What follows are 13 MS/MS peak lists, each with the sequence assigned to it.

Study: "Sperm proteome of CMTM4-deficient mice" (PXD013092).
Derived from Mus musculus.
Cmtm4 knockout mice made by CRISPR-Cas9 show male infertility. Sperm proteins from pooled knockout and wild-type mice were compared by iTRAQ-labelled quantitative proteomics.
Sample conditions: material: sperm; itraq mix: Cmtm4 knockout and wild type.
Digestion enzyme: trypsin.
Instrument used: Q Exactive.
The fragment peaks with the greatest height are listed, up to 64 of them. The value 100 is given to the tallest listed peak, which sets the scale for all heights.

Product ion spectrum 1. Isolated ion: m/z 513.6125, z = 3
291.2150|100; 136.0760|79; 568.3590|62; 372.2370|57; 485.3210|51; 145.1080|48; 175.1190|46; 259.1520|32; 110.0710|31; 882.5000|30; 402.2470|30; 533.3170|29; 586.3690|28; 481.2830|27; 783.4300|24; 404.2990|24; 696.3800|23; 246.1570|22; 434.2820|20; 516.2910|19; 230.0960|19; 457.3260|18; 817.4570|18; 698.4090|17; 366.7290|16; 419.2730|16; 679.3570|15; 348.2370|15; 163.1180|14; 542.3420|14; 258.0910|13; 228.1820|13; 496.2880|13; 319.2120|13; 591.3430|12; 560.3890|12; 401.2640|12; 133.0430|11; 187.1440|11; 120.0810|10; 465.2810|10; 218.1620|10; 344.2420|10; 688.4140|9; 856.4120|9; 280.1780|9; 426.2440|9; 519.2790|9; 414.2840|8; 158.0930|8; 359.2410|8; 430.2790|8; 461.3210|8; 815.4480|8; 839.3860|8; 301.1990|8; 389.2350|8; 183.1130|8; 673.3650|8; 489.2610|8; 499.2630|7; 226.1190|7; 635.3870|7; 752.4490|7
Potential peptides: {"(itraq4)-NLLTPC(cam)YNQK(itraq4)": 0.99}
Chemical formula: C62[13C]6H111N17[15N]2O19S | Monoisotopic mass: 1537.8166 Da | From protein: Beta-hexosaminidase subunit beta (Hexb, P20060)
Annotated peaks: 291.22 y1, 419.27 y2, 533.32 y3, 696.38 y4, 856.41 y5, 259.15 b1, 372.24 b2, 485.32 b3, 586.37 b4, 401.26 y2-H2O, 402.25 y2-NH3, 516.29 y3-NH3, 679.36 y4-NH3, 839.39 y5-NH3, 568.36 b4-H2O, 344.24 a2, 457.33 a3, 230.10 internal PC(cam)-CO, 258.09 internal PC(cam), 133.04 Imm-C(cam), 136.08 Imm-Y, 145.11 cleaved tag

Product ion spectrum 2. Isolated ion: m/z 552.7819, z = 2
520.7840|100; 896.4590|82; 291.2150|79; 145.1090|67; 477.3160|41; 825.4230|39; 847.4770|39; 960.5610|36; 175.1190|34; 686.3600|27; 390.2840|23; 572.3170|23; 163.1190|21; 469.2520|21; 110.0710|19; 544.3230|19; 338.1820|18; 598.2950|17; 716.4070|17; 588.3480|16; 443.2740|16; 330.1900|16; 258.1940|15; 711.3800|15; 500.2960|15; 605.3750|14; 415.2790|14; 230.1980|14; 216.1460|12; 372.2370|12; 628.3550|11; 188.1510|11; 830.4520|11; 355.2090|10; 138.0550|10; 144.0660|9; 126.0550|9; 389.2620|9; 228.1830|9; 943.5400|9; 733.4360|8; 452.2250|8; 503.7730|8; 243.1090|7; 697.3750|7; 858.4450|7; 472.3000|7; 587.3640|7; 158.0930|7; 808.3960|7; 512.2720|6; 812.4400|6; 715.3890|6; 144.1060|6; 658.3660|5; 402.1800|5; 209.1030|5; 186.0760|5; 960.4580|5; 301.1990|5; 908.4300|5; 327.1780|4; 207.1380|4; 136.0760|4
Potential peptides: {"(itraq4)-ANLENPM(ox)R": 0.90}
Chemical formula: C42[13C]3H77N14[15N]O15S | Monoisotopic mass: 1103.5515 Da | From protein: Pyruvate dehydrogenase protein X component, mitochondrial (Pdhx, Q8BKZ9)
Annotated peaks: 175.12 y1, 216.15 b1, 330.19 b2, 443.27 b3, 572.32 b4, 686.36 b5, 158.09 y1-NH3, 355.21 y3-CH4SO, 402.18 y3-NH3, 469.25 y4-CH4SO, 598.30 y5-CH4SO, 711.38 y6-CH4SO, 825.42 y7-CH4SO, 188.15 a1, 415.28 a3, 544.32 a4, 658.37 a5, 520.78 precursor-CH4SO²⁺, 145.11 cleaved tag

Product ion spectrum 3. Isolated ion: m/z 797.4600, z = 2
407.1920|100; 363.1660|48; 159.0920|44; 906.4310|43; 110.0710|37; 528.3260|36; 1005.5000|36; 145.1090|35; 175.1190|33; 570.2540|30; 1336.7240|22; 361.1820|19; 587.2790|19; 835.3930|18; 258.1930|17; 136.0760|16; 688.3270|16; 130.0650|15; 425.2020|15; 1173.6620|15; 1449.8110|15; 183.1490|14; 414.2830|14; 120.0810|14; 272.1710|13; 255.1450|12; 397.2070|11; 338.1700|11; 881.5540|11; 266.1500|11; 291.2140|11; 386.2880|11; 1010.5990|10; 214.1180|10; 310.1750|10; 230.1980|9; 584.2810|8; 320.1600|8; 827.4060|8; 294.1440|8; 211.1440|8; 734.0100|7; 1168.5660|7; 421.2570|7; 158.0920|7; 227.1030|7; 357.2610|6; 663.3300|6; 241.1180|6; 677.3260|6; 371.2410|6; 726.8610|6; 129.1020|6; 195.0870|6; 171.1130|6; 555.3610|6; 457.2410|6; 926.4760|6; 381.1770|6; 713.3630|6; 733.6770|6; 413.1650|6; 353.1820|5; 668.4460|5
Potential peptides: {"(itraq4)-IYYENVLLGIPR": 0.99}
Chemical formula: C73[13C]3H120N17[15N]O19 | Monoisotopic mass: 1592.9048 Da | From protein: Polycystin-2-like protein 2 (Pkd2l2, Q9JLG4)
Annotated peaks: 175.12 y1, 272.17 y2, 555.36 y5, 668.45 y6, 881.55 y8, 1010.60 y9, 1173.66 y10, 1336.72 y11, 258.19 b1, 421.26 b2, 713.36 b4, 827.41 b5, 926.48 b6, 158.09 y1-NH3, 255.15 y2-NH3, 230.20 a1, 136.08 Imm-Y, 145.11 cleaved tag

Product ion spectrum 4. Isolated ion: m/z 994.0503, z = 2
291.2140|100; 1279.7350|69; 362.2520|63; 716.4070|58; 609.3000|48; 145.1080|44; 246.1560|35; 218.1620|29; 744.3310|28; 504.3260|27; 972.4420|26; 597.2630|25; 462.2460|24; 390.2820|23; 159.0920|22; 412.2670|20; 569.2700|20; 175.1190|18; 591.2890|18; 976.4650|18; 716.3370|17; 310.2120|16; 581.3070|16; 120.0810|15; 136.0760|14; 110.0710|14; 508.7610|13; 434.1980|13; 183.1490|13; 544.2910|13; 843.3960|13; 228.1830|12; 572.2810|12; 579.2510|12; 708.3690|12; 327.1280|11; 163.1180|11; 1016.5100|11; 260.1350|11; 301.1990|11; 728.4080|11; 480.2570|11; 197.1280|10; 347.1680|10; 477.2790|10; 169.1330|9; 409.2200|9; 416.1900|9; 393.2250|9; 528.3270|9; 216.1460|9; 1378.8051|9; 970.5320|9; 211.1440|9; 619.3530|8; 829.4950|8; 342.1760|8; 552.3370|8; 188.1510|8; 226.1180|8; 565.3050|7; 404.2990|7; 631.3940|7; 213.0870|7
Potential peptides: {"(itraq4)-TFSEVPVLIELQQPSR": 0.99}
Chemical formula: C87[13C]3H147N22[15N]O27 | Monoisotopic mass: 1986.0908 Da | From protein: SPEM family member 3 (Spem3, A0A1B0GT45)
Annotated peaks: 175.12 y1, 728.41 y6, 970.53 y8, 1279.74 y11, 1378.81 y12, 246.16 b1, 393.23 b2, 480.26 b3, 609.30 b4, 708.37 b5, 342.18 y3-NH3, 462.25 b3-H2O, 591.29 b4-H2O, 218.16 a1, 581.31 a4, 310.21 internal PVL, 552.34 internal PVLIE, 120.08 Imm-F, 145.11 cleaved tag

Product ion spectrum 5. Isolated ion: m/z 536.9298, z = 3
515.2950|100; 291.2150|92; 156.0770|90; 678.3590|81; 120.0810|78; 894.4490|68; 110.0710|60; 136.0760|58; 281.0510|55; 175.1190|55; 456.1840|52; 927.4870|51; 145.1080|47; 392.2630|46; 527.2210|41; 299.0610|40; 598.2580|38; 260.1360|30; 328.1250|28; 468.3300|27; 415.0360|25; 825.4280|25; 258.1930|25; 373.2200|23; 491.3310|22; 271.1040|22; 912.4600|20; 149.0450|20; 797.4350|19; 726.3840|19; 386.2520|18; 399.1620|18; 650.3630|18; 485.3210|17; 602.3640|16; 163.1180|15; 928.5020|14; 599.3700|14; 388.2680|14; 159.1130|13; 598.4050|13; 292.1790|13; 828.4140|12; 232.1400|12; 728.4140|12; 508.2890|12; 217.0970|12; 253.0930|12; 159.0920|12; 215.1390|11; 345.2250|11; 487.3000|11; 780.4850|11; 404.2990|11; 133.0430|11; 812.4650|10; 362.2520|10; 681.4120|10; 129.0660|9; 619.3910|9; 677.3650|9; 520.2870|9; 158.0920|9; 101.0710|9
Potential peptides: {"(itraq4)-LQEYFSVAAGAGDH": 0.99}
Chemical formula: C69[13C]3H105N18[15N]O23 | Monoisotopic mass: 1607.7702 Da | From protein: Inosine triphosphate pyrophosphatase (Itpa, Q9D892)
Annotated peaks: 156.08 y1, 271.10 y2, 328.13 y3, 399.16 y4, 456.18 y5, 527.22 y6, 598.26 y7, 258.19 b1, 386.25 b2, 515.30 b3, 678.36 b4, 825.43 b5, 912.46 b6, 253.09 y2-H2O, 894.45 b6-H2O, 487.30 a3, 650.36 a4, 797.44 a5, 129.07 internal AG, 101.07 Imm-Q, 110.07 Imm-H, 120.08 Imm-F, 136.08 Imm-Y, 145.11 cleaved tag

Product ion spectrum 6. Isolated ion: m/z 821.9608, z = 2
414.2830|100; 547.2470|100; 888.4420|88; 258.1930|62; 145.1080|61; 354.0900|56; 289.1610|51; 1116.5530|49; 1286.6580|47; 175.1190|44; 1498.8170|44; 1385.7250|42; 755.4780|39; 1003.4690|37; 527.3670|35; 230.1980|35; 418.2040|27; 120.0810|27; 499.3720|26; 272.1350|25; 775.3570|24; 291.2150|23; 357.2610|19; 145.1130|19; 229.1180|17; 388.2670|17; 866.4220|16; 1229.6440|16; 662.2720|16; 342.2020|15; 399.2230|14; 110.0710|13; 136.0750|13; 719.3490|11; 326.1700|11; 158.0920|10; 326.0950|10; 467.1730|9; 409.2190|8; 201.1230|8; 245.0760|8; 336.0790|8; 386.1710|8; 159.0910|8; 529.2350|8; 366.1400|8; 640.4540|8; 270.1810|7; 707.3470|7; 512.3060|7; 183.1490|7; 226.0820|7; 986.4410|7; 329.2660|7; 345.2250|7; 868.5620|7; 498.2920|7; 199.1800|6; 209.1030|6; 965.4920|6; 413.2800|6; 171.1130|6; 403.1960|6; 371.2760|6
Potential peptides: {"(itraq4)-LVGILDILDEENR": 0.99}
Chemical formula: C69[13C]3H123N18[15N]O24 | Monoisotopic mass: 1641.9059 Da | From protein: Unconventional myosin-VI (Myo6, Q64331)
Annotated peaks: 175.12 y1, 289.16 y2, 418.20 y3, 547.25 y4, 662.27 y5, 775.36 y6, 888.44 y7, 1003.47 y8, 1116.55 y9, 1229.64 y10, 1286.66 y11, 1385.73 y12, 258.19 b1, 357.26 b2, 414.28 b3, 527.37 b4, 640.45 b5, 755.48 b6, 868.56 b7, 158.09 y1-NH3, 272.14 y2-NH3, 529.24 y4-H2O, 986.44 y8-NH3, 230.20 a1, 329.27 a2, 499.37 a4, 171.11 internal GI, 201.12 internal LD-CO, 229.12 internal LD, 245.08 internal DE, 270.18 internal VGI, 342.20 internal ILD, 399.22 internal GILD, 145.11 cleaved tag

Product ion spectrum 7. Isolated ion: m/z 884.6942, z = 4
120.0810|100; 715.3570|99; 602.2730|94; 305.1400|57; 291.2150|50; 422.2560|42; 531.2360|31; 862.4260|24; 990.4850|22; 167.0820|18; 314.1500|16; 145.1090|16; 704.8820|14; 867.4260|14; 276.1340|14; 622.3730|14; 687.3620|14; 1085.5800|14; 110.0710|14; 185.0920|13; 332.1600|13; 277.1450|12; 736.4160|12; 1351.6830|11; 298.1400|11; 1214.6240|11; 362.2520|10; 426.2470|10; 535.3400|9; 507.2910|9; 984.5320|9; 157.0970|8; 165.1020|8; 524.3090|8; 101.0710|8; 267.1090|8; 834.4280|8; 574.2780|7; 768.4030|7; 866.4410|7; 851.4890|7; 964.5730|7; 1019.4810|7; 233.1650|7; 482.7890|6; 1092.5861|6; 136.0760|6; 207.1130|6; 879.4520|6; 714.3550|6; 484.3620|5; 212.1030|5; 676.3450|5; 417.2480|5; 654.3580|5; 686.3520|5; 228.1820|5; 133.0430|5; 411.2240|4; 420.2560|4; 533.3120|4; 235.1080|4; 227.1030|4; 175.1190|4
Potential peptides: {"(itraq4)-DK(itraq4)FTAITIDDVC(cam)FSLNNNSPNINFSEK(itraq4)": 0.90}
Chemical formula: C147[13C]9H243N38[15N]3O50S | Monoisotopic mass: 3534.7666 Da | From protein: Tektin-1 (Tekt1, Q9DAJ2)
Annotated peaks: 291.22 y1, 420.26 y2, 507.29 y3, 654.36 y4, 768.40 y5, 1092.59 y8, 851.49 b5, 426.25 b5²⁺, 964.57 b6, 482.79 b6²⁺, 533.31 b7²⁺, 704.88 b10²⁺, 834.43 b12²⁺, 417.25 b5-H2O²⁺, 524.31 b7-H2O²⁺, 120.08 Imm-F, 133.04 Imm-C(cam), 145.11 cleaved tag

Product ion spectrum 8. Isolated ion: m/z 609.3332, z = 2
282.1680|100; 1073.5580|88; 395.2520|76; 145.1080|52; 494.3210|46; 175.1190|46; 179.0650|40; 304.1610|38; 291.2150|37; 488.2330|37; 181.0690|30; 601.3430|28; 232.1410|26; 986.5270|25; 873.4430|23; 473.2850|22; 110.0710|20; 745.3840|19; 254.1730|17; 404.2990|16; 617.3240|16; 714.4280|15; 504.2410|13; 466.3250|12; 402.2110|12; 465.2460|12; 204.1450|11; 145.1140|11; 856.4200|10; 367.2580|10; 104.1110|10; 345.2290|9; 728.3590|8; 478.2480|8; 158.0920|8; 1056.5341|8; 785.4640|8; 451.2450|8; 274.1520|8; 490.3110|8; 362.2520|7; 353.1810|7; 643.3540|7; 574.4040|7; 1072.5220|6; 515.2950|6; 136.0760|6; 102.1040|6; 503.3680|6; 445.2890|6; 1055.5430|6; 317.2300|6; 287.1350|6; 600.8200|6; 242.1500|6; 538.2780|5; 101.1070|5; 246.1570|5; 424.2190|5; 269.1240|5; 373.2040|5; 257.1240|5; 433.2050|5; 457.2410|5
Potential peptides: {"(itraq4)-SLQQLAEER": 0.99}
Chemical formula: C48[13C]3H88N15[15N]O18 | Monoisotopic mass: 1216.6534 Da | From protein: Spectrin alpha chain, non-erythrocytic 1 (Sptan1, P16546)
Annotated peaks: 175.12 y1, 304.16 y2, 433.21 y3, 504.24 y4, 617.32 y5, 745.38 y6, 873.44 y7, 986.53 y8, 232.14 b1, 345.23 b2, 473.29 b3, 601.34 b4, 714.43 b5, 785.46 b6, 158.09 y1-NH3, 287.14 y2-NH3, 728.36 y6-NH3, 856.42 y7-NH3, 204.15 a1, 317.23 a2, 445.29 a3, 600.82 precursor-NH3²⁺, 145.11 cleaved tag

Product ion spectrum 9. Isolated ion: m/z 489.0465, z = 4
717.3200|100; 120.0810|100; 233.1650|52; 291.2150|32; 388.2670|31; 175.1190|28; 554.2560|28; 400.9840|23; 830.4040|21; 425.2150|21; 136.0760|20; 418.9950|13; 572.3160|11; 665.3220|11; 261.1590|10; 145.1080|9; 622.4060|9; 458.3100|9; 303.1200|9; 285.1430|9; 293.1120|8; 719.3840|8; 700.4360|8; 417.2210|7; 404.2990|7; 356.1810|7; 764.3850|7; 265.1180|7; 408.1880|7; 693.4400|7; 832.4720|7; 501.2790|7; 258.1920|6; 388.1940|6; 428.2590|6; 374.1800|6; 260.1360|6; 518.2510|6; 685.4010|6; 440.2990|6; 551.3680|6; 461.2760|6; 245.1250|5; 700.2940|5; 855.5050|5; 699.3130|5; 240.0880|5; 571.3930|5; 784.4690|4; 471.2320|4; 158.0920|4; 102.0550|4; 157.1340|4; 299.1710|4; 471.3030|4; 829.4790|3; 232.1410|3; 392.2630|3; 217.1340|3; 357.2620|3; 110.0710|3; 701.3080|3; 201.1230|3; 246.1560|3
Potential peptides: {"(itraq4)-INEAIVAVQAIIADPK(itraq4)": 0.90}
Chemical formula: C83[13C]6H153N21[15N]2O25 | Monoisotopic mass: 1952.1550 Da | From protein: RNA transcription, translation and transport factor protein (RTRAF, Q9CQE8)
Annotated peaks: 291.22 y1, 388.27 y2, 258.19 b1, 501.28 b3, 572.32 b4, 685.40 b5, 784.47 b6, 855.51 b7, 102.06 Imm-E, 145.11 cleaved tag

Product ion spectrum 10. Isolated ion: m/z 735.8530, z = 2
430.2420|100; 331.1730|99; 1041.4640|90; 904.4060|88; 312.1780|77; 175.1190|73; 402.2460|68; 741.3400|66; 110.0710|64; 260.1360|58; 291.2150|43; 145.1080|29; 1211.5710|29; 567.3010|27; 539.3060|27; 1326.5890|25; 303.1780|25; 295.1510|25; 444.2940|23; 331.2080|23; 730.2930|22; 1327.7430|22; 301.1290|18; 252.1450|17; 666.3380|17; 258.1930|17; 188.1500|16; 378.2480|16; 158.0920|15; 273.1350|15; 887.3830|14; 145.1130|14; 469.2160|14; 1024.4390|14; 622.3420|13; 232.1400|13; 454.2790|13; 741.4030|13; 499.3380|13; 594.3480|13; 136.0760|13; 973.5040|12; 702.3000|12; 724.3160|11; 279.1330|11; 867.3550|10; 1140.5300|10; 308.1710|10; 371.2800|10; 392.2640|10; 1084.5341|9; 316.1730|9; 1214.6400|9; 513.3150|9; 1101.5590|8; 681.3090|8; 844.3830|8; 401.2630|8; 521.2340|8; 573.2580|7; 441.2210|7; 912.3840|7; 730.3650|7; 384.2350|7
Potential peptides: {"(itraq4)-DAVHYGGWEHR": 0.99}
Chemical formula: C63[13C]3H91N20[15N]O18 | Monoisotopic mass: 1469.6922 Da | From protein: Neutral alpha-glucosidase AB (Ganab, Q8BHN3)
Annotated peaks: 175.12 y1, 312.18 y2, 441.22 y3, 741.34 y6, 904.41 y7, 1041.46 y8, 521.23 y8²⁺, 1140.53 y9, 1211.57 y10, 260.14 b1, 331.17 b2, 430.24 b3, 567.30 b4, 730.37 b5, 158.09 y1-NH3, 295.15 y2-NH3, 724.32 y6-NH3, 887.38 y7-NH3, 1024.44 y8-NH3, 232.14 a1, 303.18 a2, 402.25 a3, 539.31 a4, 273.14 internal HY-CO, 301.13 internal HY, 308.17 internal AVH, 110.07 Imm-H, 136.08 Imm-Y, 145.11 cleaved tag

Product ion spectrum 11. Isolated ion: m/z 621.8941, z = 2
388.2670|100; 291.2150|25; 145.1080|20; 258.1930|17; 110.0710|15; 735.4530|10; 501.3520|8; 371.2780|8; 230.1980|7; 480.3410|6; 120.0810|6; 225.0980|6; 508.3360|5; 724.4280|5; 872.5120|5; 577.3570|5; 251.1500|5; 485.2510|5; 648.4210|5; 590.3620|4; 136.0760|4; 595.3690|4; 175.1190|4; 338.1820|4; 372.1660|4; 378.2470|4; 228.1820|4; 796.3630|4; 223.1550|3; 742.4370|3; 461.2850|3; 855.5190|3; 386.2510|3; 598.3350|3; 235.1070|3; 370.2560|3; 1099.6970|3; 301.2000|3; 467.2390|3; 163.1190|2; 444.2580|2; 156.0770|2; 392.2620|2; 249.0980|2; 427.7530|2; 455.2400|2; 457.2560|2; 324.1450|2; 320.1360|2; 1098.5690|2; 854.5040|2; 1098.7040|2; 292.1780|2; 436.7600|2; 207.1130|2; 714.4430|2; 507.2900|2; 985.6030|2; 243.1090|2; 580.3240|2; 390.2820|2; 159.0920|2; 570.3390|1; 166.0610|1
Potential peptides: {"(itraq4)-LLHSFLPK(itraq4)": 0.99}
Chemical formula: C55[13C]6H99N13[15N]2O12 | Monoisotopic mass: 1241.7740 Da
Annotated peaks: 291.22 y1, 388.27 y2, 501.35 y3, 648.42 y4, 735.45 y5, 872.51 y6, 436.76 y6²⁺, 985.60 y7, 258.19 b1, 371.28 b2, 508.34 b3, 595.37 b4, 742.44 b5, 855.52 b6, 370.26 y2-H2O, 854.50 y6-H2O, 427.75 y6-H2O²⁺, 577.36 b4-H2O, 724.43 b5-H2O, 230.20 a1, 480.34 a3, 714.44 a5, 207.11 internal SF-CO, 223.16 internal LH-CO, 225.10 internal HS, 235.11 internal SF, 251.15 internal LH, 338.18 internal LHS, 372.17 internal HSF, 485.25 internal LHSF, 110.07 Imm-H, 120.08 Imm-F, 145.11 cleaved tag

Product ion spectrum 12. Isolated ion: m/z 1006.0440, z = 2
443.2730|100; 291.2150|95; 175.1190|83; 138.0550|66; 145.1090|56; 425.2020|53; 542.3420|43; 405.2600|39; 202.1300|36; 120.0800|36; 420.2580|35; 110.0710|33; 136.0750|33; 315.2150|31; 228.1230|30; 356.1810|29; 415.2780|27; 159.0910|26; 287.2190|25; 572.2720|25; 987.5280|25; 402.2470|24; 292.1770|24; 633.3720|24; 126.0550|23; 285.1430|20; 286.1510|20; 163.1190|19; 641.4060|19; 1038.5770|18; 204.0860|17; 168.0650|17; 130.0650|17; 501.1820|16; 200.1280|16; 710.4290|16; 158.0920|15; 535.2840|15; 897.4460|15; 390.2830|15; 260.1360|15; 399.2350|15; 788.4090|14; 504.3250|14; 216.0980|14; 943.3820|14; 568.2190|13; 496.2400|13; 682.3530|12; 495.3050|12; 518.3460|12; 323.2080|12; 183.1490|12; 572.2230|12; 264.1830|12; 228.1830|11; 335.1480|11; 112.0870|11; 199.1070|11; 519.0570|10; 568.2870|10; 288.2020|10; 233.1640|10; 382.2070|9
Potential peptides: {"(itraq4)-GIQVVSWTVNTFDEK(itraq4)": 0.99}
Chemical formula: C86[13C]6H143N21[15N]2O27 | Monoisotopic mass: 2010.0666 Da | From protein: Glycerophosphodiester phosphodiesterase 1 (Gde1, Q9JL56)
Annotated peaks: 291.22 y1, 420.26 y2, 535.28 y3, 682.35 y4, 897.45 y6, 202.13 b1, 315.22 b2, 443.27 b3, 542.34 b4, 641.41 b5, 402.25 y2-H2O, 710.43 b6-H2O, 287.22 a2, 415.28 a3, 120.08 Imm-F, 159.09 Imm-W, 145.11 cleaved tag

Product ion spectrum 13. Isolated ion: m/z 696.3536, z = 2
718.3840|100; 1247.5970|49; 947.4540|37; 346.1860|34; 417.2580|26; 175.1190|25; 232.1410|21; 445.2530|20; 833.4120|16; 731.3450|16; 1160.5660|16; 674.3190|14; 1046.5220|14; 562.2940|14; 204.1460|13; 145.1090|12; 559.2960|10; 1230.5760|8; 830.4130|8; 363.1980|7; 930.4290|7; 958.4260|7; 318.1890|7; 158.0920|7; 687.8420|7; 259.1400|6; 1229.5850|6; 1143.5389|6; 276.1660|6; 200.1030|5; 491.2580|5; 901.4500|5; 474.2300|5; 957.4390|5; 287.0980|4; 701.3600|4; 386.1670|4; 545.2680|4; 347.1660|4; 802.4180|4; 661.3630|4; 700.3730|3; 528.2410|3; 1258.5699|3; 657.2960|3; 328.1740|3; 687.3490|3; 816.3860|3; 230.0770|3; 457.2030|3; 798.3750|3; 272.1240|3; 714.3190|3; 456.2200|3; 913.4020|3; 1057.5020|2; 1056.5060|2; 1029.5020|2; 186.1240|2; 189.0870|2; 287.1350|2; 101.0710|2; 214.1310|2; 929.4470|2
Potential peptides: {"(itraq4)-SNVNDGVAQSTR": 0.99}
Chemical formula: C52[13C]3H94N19[15N]O22 | Monoisotopic mass: 1390.6923 Da | From protein: Triosephosphate isomerase (Tpi1, P17751)
Annotated peaks: 175.12 y1, 276.17 y2, 363.20 y3, 491.26 y4, 562.29 y5, 661.36 y6, 718.38 y7, 833.41 y8, 947.45 y9, 474.23 y9²⁺, 1046.52 y10, 1160.57 y11, 232.14 b1, 346.19 b2, 445.25 b3, 559.30 b4, 674.32 b5, 731.35 b6, 830.41 b7, 901.45 b8, 1029.50 b9, 158.09 y1-NH3, 259.14 y2-NH3, 545.27 y5-NH3, 700.37 y7-H2O, 701.36 y7-NH3, 816.39 y8-NH3, 929.45 y9-H2O, 930.43 y9-NH3, 1143.54 y11-NH3, 328.17 b2-H2O, 657.30 b5-NH3, 714.32 b6-NH3, 204.15 a1, 318.19 a2, 417.26 a3, 802.42 a7, 687.35 precursor-H2O²⁺, 687.84 precursor-NH3²⁺, 189.09 internal ST, 200.10 internal AQ, 230.08 internal ND, 272.12 internal DGV, 287.10 internal NDG, 287.14 internal AQS, 386.17 internal VNDG, 101.07 Imm-Q, 145.11 cleaved tag